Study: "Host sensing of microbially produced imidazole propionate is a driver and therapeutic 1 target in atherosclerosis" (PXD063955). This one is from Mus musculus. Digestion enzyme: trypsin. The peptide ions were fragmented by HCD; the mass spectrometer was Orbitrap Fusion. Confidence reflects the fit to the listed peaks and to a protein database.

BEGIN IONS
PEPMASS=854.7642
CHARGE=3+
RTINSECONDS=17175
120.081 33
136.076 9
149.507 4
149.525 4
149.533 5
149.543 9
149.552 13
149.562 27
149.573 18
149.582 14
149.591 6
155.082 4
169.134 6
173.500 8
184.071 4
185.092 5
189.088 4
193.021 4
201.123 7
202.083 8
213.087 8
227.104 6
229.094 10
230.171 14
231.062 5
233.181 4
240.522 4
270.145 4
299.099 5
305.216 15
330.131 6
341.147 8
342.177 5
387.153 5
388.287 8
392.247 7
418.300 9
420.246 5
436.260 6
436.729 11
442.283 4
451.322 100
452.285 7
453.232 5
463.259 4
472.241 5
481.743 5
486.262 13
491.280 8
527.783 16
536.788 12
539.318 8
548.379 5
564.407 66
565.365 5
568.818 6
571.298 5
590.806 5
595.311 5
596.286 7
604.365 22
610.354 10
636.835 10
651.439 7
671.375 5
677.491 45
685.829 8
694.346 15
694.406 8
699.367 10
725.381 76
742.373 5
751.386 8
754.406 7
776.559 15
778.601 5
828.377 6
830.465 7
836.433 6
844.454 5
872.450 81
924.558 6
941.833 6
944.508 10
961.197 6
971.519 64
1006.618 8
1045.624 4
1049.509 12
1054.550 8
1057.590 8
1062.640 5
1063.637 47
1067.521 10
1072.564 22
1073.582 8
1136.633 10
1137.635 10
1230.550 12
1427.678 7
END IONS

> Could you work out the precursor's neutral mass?
The m/z less the proton mass (1.00728), all multiplied by 3, is 2561.271 Da.

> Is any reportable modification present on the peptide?
Yes, it carries a TMTpro tag on the N-terminus, carbamidomethylation on C2, carbamidomethylation on C14 and a TMTpro tag on K17.

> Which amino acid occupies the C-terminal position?
Lysine, K.

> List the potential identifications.
[+304.2071]-MC[+57.0215]ISGFDDPVPDLC[+57.0215]SLK[+304.2071]
Confidence: secure

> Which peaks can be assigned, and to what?
immonium F 120.08
whole tag 305.22
b1 436.26
y1 451.32
y2 564.41
y7++ 568.82
b2 596.29
y3 651.44
y5 924.56
y7 1136.63
y7 isotope 1137.64
b8 1230.55

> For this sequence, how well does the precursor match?
Using the theoretical m/z of 854.7681, one obtains an error of -4.6 ppm.

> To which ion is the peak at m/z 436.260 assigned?
The ion at m/z 436.260 is b1, corresponding to the first residue (M), charge 1+.

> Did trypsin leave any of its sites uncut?
No missed cleavages.